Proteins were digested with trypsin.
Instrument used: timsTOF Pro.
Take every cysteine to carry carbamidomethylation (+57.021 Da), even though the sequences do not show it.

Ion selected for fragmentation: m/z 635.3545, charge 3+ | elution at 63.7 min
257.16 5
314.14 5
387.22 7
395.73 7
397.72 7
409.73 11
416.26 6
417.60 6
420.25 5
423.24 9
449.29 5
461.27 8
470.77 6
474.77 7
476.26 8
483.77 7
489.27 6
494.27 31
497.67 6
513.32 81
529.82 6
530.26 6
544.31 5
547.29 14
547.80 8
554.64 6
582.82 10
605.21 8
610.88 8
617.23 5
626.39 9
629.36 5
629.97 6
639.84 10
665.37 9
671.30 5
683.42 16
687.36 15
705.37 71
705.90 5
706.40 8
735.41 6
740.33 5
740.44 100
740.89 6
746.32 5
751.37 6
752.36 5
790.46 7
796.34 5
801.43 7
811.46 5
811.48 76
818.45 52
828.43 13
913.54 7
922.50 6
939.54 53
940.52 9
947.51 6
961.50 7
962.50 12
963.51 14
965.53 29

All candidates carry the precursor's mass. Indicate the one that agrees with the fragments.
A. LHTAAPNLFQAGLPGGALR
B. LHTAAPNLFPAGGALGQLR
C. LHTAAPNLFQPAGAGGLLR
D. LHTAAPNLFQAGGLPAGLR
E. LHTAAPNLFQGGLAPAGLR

Chosen: D (LHTAAPNLFQAGGLPAGLR).

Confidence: 0.99
Fragment assignments: {"y(4)": 416.26, "y(5)": 513.32, "y(5)++": 257.16, "y(6)": 626.39, "y(7)": 683.42, "y(8)": 740.44, "y(9)": 811.48, "y(10)": 939.54, "y(14)++": 705.90, "b(4)": 423.24, "b(5)": 494.27, "b(7)": 705.37, "b(8)": 818.45, "b(8)++": 409.73, "b(9)": 965.53, "b(10)++": 547.29, "b(11)++": 582.82, "b(13)++": 639.84, "y(10)-NH3": 922.50, "b(5)-H2O": 476.26, "b(7)-H2O": 687.36, "b(8)-NH3": 801.43, "b(9)-H2O": 947.51, "a(8)": 790.46, "p-H2O+++": 629.36, "y(14)++ M+1": 706.40}